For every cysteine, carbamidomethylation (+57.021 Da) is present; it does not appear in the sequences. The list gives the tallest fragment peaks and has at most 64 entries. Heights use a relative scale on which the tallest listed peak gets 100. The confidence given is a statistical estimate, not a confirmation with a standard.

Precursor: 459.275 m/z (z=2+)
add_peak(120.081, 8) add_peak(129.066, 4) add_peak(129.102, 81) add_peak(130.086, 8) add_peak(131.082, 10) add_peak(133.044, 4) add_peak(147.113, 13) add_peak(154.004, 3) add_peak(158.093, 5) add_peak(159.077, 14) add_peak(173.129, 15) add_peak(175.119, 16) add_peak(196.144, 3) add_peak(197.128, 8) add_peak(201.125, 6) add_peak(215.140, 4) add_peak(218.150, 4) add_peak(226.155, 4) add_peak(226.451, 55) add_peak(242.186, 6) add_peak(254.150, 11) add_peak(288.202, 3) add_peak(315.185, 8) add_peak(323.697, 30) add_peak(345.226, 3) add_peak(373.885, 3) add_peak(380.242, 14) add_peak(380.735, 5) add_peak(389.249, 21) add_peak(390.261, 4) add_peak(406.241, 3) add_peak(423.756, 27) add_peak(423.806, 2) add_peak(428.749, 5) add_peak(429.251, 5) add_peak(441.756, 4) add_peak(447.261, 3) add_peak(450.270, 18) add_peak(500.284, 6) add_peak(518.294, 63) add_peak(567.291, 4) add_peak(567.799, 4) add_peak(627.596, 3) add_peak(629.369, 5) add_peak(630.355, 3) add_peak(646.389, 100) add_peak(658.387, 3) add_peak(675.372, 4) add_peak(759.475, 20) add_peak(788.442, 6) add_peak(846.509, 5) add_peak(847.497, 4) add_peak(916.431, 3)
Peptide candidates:
* ASIKETLR [99%]
Formula: C39H72N12O13; Matched intensity: 62%; Bonds covered: 7 of 7; From protein: Cholesterol side-chain cleavage enzyme, mitochondrial (CYP11A1, P05108); Protein positions: 379-386; Observed mass: 916.535 Da; Order taken from the database: none
Fragment matches:
a2: 131.082
y1-NH3: 158.093
b2: 159.077
int. SI-CO: 173.129
y1: 175.119
int. TL-H2O: 197.128
int. SI: 201.125
int. TL: 215.140
int. IK: 242.186
b3-H2O: 254.150
y2: 288.202
y5-NH3(2+): 315.185
y5(2+): 323.697
y6(2+): 380.242
y3: 389.249
y7(2+): 423.756
precursor-H2O(2+): 450.270
y4-H2O: 500.284
y4: 518.294
y5-NH3: 629.369
b6: 630.355
y5: 646.389
y6: 759.475
y7: 846.509

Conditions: Organism: Homo sapiens. Sample conditions: material: decellularized placental extracellular matrix. Cleaved with trypsin. Instrument for these spectra: Orbitrap Exploris 480.